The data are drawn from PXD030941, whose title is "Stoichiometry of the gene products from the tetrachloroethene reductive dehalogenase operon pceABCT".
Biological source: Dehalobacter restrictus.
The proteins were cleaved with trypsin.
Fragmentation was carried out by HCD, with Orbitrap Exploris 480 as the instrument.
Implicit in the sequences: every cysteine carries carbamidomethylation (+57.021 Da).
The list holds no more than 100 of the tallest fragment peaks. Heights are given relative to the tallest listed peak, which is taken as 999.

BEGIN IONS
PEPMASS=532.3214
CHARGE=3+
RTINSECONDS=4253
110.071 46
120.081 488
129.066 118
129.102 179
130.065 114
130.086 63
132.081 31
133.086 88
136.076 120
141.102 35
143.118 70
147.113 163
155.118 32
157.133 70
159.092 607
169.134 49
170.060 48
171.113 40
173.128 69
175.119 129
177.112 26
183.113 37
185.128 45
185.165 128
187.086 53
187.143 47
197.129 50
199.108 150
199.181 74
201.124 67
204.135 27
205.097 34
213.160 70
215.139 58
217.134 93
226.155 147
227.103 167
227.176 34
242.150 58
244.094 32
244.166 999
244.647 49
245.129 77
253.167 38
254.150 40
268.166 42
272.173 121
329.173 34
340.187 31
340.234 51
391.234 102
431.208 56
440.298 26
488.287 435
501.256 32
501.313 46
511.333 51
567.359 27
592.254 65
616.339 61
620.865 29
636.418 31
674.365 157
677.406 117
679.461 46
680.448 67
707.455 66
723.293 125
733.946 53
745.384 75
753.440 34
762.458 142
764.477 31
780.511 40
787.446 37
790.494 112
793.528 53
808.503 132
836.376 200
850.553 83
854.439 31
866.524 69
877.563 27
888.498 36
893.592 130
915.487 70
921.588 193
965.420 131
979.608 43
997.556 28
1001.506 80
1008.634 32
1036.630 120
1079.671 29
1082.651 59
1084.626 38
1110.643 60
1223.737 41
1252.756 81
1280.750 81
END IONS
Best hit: AGLIRPVTLWPFPK (prob. 0.99)
PTMs: none | Elemental formula: C79H123N19O16 | Error: +1.8 ppm | Matched intensity: 61% | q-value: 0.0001
Matched peaks: 244.166: y2+ | 159.092: imm(W) | 120.081: imm(F) | 488.287: y4+ | 921.588: b9+ | 129.102: y1-H2O+ | 147.113: y1+ | 674.365: y5+ | 226.155: y2-H2O+ | 762.458: y13++ | 808.503: b8+ | 893.592: a9+ | 129.066: b2+ | 677.406: y11++ | 790.494: b8-H2O+ | 391.234: y3+ | 217.134: internal-PF-CO | 245.129: internal-PF | 199.181: internal-LI-CO | 143.118: internal-GL-CO | 173.128: internal-VT-CO | 201.124: internal-VT | 707.455: b7+ | 130.086: y1-NH3+ | 242.150: b3+ | 215.139: internal-TL | 431.208: internal-WPF | 733.946: y12++ | 511.333: b5+ | 197.129: internal-PV | 244.647: y4++ | 169.134: internal-PV-CO | 187.143: internal-TL-CO | 679.461: a7+ | 171.113: internal-GL | 780.511: a8+ | 1084.626: y9+ | 183.113: internal-VT-H2O | 787.446: y6+ | 888.498: y7+ | 329.173: y5-NH3++ | 227.176: internal-LI | 620.865: y10++ | 440.298: internal-GLIR